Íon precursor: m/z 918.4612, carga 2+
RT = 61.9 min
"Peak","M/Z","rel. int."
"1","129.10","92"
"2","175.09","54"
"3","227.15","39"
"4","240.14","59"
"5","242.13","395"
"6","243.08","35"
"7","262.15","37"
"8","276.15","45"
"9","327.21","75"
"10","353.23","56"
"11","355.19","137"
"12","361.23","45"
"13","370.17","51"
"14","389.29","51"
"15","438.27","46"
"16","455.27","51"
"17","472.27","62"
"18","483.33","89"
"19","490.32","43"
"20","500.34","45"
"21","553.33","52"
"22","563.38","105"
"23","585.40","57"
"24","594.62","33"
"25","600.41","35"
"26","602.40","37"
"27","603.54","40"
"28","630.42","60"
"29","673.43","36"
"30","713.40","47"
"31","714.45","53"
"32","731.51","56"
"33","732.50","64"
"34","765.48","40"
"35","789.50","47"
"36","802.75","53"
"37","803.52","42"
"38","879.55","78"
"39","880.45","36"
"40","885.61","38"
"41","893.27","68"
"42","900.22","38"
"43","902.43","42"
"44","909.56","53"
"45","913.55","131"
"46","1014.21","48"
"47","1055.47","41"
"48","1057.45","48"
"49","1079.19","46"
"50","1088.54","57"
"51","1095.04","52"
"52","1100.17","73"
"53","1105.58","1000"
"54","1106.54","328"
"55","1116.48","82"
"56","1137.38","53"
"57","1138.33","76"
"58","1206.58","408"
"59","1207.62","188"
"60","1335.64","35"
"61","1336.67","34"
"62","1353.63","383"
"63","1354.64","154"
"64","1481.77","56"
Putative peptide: AGILQFTPENSDSTLSR
Probability correct: 0.99
Chemical formula: C78H126N22O29
Error: +0.9 ppm
Bond coverage: 11 of 16
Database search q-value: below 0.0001
Taxon: Mus musculus
Neutral mass: 1834.908 Da
Order not fixed by the main ion series: A1-G2, P8-E9, S11-D12, S13-L15
Fragment ions: y10 = 1105.58, y11 = 1206.58, b3 = 242.13, y12 = 1353.63, y10+i = 1106.54, y11+i = 1207.62, y12+i = 1354.64, b4 = 355.19, y5 = 563.38, b2 = 129.10, b5 = 483.33, y8 = 879.55, a4 = 327.21, b6 = 630.42, y10-NH3 = 1088.54, y13 = 1481.77, b7 = 731.51, y1 = 175.09, b7-NH3 = 714.45, prec-H2O^2 = 909.56, y10^2 = 553.33, a5 = 455.27, b7-H2O = 713.40, y7 = 765.48, y2 = 262.15, a6 = 602.40, y8+i = 880.45, y12-H2O = 1335.64

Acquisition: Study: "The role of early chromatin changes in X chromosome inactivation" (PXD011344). The origin of the sample is Mus musculus. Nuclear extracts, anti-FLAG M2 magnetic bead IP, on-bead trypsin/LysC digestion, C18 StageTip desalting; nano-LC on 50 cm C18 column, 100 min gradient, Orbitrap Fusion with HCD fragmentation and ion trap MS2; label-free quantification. Conditions of this sample: strain: TX1072 female embryonic stem cell line or derived clone; material: embryonic stem cell nuclear extract; extract: anti-FLAG immunoprecipitation, on-bead digest. Enzyme used for proteolysis: trypsin. Setup: Orbitrap Fusion, HCD. Fragment tolerance: 0.5 m/z.